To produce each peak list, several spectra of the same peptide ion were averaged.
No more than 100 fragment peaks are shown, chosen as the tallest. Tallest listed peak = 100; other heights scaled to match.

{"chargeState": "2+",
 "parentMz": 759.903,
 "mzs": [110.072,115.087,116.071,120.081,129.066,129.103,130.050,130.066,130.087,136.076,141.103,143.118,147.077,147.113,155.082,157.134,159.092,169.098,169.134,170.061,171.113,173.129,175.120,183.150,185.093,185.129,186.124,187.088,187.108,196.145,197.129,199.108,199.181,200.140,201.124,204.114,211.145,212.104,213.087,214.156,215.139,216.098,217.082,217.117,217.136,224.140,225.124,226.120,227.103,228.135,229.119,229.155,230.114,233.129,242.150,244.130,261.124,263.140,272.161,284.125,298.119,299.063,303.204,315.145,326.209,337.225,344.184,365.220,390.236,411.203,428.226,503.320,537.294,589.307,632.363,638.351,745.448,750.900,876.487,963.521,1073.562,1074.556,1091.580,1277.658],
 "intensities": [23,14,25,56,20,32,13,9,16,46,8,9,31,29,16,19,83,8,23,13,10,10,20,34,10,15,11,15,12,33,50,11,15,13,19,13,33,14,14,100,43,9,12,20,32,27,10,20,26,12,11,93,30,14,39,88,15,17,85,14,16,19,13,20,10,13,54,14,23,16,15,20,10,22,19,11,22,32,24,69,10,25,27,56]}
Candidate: QIWQSMLELSGVK
Conf.: 0.99
Modifications: none
Elemental formula: C68H111N17O20S
Matched intensity: 43%
From protein: Flagellar regulator flk (flk, P15286)
Location: 189-201
Order not fixed by the main ion series: Q1-I2, G11-V12
Peak identities:
147.113 → y1
303.204 → y3
390.236 → y4
503.320 → y5
632.363 → y6
745.448 → y7
876.487 → y8
963.521 → y9
1091.580 → y10
1277.658 → y11
242.150 → b2
428.226 → b3
129.103 → y1-H2O
130.087 → y1-NH3
229.155 → y2-NH3
1073.562 → y10-H2O
1074.556 → y10-NH3
224.140 → b2-H2O
225.124 → b2-NH3
411.203 → b3-NH3
214.156 → a2
750.900 → p-H2O++
226.120 → int(SGV-H2O)
244.130 → int(SGV)
159.092 → Imm-W

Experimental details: The sample under study is from Escherichia coli. The method of fragmentation was HCD.